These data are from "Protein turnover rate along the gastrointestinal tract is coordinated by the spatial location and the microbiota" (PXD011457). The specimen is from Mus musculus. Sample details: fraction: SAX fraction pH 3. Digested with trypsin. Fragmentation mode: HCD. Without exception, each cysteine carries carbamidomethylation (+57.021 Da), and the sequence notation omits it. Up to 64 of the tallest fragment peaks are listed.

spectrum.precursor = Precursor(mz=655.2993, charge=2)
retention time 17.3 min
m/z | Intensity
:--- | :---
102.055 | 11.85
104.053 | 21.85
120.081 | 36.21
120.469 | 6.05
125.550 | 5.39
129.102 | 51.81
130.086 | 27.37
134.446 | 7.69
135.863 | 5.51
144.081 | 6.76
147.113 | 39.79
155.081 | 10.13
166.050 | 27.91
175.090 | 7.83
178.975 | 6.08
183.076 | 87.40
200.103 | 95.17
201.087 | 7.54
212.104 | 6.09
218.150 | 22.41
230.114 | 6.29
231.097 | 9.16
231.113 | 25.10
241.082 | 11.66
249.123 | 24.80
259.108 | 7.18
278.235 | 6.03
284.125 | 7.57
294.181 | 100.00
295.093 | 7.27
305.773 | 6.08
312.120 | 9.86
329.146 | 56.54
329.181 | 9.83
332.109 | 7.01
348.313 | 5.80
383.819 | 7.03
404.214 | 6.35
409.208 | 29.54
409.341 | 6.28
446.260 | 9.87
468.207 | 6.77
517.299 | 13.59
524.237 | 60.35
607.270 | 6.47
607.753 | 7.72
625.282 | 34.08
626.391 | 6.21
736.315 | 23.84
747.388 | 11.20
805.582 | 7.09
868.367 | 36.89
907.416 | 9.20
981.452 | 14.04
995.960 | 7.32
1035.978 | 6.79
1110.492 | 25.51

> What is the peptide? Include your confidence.
AQEIDQTN[+0.9840]DFK (prob. 99%)

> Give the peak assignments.
147.113 y1, 294.181 y2, 409.208 y3, 524.237 y4, 625.282 y5, 868.367 y7, 981.452 y8, 1110.492 y9, 200.103 b2, 329.146 b3, 129.102 y1-H2O, 130.086 y1-NH3, 607.270 y5-H2O, 736.315 y6-NH3, 183.076 b2-NH3, 312.120 b3-NH3, 212.104 int(QT-H2O), 230.114 int(QT), 332.109 int(TN[+0.9840]D), 102.055 imm(E), 120.081 imm(F)

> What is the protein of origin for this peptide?
Isovaleryl-CoA dehydrogenase, mitochondrial (Ivd, Q9JHI5), residues 66 to 76.